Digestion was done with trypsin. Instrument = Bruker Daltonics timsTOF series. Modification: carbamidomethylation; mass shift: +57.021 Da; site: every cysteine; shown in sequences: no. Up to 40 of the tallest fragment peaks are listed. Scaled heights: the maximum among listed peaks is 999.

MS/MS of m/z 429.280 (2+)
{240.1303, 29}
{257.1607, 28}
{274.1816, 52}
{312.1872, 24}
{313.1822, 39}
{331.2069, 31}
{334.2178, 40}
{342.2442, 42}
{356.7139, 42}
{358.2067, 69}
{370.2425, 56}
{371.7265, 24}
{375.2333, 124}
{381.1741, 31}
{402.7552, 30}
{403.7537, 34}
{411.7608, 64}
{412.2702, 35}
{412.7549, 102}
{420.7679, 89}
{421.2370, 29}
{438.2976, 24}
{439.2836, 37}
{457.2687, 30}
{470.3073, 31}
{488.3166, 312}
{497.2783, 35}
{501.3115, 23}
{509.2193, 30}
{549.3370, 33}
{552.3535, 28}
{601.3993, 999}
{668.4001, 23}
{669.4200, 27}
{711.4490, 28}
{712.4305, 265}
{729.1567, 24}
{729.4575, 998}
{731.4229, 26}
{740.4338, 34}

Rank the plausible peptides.
KQLITVR (confidence 0.99)

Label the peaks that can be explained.
mz,ion
601.40,y5
729.46,y6
488.32,y4
712.43,y6-NH3
375.23,y3
420.77,p-NH3²⁺
358.21,y3-NH3
370.24,b3
342.24,a3
470.31,y4-H2O
240.13,b2-NH3
257.16,b2
711.45,y6-H2O